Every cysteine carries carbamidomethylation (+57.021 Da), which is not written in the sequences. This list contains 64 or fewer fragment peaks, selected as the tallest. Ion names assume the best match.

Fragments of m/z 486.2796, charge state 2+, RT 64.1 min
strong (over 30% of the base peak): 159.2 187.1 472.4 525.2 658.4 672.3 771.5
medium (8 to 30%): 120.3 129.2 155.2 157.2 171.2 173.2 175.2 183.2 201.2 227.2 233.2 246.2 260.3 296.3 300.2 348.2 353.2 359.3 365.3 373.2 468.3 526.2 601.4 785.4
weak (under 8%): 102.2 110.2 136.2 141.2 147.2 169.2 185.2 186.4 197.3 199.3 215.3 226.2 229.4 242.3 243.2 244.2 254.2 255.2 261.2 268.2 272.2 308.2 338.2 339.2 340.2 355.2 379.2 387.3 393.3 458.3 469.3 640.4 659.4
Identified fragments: 175.2 = y1, 246.2 = y2, 359.3 = y3, 472.4 = y4, 601.4 = y5, 658.4 = y6, 771.5 = y7, 201.2 = b2, 157.2 = y1-18, 640.4 = y6-18, 183.2 = b2-18, 296.3 = b3-18, 353.2 = b4-18, 102.2 = a1, 173.2 = a2, 659.4 = y6 iso1
Best candidate: EALGELLAR (confidence 99%)
Modified residues: none | Molecular formula: C42H74N12O14 | Theoretical neutral mass: 970.5447 Da | Backbone bonds with an ion: 7 of 8 | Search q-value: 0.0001 | Measured neutral mass: 970.545 Da | Stretches of unproven order: E1-A2

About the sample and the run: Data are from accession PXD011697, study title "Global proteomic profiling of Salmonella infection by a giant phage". Species of origin: Salmonella phage SPN3US. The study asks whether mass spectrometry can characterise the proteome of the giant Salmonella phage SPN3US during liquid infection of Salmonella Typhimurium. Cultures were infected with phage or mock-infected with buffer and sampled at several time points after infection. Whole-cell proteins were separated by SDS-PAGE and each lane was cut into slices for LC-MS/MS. The sample: material: cells; medium: M9CA medium with glucose. Digested with trypsin. Source instrument: Orbitrap Fusion Lumos. MS2 resolution: low (0.5 m/z tolerance).